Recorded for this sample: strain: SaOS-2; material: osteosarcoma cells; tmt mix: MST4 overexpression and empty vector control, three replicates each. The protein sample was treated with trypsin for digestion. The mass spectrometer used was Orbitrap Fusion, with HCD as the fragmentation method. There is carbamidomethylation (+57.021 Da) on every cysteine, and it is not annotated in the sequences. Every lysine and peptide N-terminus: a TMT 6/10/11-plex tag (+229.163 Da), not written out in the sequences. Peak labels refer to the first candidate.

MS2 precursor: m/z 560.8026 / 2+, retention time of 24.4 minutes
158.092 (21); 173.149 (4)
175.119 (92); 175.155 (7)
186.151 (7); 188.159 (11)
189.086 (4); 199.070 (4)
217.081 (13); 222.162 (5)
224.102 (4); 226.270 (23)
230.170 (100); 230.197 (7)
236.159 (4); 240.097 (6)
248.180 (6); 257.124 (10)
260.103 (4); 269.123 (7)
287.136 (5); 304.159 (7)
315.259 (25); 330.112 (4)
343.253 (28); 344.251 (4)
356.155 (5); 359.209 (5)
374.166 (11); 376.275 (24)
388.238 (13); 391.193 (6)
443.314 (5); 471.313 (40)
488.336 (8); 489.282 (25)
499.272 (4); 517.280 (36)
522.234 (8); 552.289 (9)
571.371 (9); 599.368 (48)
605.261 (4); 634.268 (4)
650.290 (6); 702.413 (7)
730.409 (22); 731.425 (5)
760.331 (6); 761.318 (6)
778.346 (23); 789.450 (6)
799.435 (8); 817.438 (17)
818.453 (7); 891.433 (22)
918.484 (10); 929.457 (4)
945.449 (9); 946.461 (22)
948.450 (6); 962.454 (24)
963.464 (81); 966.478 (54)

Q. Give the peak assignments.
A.
175.12: y1
304.16: y2
391.19: y3
522.23: y4
650.29: y5
778.35: y6
343.25: b1
471.31: b2
599.37: b3
730.41: b4
817.44: b5
158.09: y1-NH3
287.14: y2-NH3
374.17: y3-NH3
760.33: y6-H2O
761.32: y6-NH3
799.44: b5-H2O
929.46: b6-NH3
315.26: a1
443.31: a2
571.37: a3
702.41: a4
789.45: a5
552.29: parent-NH3^2+
230.17: cleaved tag

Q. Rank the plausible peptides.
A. LQQMSER
Confidence in the match: 0.99

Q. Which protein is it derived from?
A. KxDL motif-containing protein 1 (KXD1, Q9BQD3), residues 56 to 62.

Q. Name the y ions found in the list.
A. y1, y2, y3, y4, y5 and y6.

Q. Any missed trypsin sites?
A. None present.

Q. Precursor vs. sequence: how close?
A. Calculated m/z: 560.8027; error: -0.3 ppm.